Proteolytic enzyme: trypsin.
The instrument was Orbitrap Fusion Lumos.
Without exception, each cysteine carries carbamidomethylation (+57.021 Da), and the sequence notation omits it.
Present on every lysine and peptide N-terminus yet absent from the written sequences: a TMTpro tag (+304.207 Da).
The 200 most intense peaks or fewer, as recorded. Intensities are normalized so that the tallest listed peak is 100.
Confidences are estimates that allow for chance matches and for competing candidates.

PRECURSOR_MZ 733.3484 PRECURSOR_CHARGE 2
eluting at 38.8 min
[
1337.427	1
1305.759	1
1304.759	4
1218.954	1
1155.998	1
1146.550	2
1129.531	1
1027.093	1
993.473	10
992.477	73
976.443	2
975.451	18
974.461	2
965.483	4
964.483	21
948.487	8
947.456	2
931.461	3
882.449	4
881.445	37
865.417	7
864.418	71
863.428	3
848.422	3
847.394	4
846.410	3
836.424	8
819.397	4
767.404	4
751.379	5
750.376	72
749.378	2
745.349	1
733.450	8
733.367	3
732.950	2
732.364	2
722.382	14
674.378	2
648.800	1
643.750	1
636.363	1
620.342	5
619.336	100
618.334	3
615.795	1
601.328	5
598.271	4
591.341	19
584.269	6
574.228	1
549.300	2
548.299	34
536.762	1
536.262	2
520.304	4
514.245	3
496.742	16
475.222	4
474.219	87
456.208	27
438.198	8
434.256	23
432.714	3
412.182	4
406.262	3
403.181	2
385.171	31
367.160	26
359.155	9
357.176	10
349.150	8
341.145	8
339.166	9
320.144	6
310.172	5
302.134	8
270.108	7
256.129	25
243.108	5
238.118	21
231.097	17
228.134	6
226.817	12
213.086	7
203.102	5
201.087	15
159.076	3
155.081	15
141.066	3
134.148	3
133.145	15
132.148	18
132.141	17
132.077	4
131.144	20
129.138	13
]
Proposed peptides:
1. ENAMNQPGTEA: firm, 99%
Calculated monoisotopic mass: 1464.6839 Da
Precursor mass error: -1.2 ppm
Bond coverage: 7 of 10
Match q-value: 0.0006
Neutral mass: 1464.682 Da
Peak assignments: [(129.138, "tag reporter"), (131.144, "tag reporter"), (132.141, "tag reporter"), (132.148, "tag reporter"), (133.145, "tag reporter"), (134.148, "tag reporter"), (141.066, "int(GT-H2O)"), (155.081, "int(PG)"), (159.076, "int(GT)"), (201.087, "y2-H2O"), (203.102, "int(TE-CO)"), (213.086, "int(TE-H2O)"), (231.097, "int(TE)"), (238.118, "int(PGT-H2O)"), (243.108, "int(NQ)"), (256.129, "int(PGT)"), (302.134, "y3-H2O"), (320.144, "y3"), (359.155, "y4-H2O"), (385.171, "int(PGTE)"), (406.262, "a1"), (434.256, "b1"), (456.208, "y5-H2O"), (474.219, "y5"), (475.222, "y5 iso1"), (520.304, "a2"), (548.299, "b2"), (549.300, "b2 iso1"), (584.269, "y6-H2O"), (591.341, "a3"), (601.328, "b3-H2O"), (619.336, "b3"), (620.342, "b3 iso1"), (722.382, "a4"), (750.376, "b4"), (751.379, "b4 iso1"), (836.424, "a5"), (846.410, "b5-H2O"), (847.394, "b5-NH3"), (864.418, "b5"), (865.417, "b5 iso1"), (964.483, "a6"), (965.483, "a6 iso1"), (974.461, "b6-H2O"), (975.451, "b6-NH3"), (992.477, "b6"), (993.473, "b6 iso1"), (1129.531, "b8-NH3"), (1146.550, "b8")]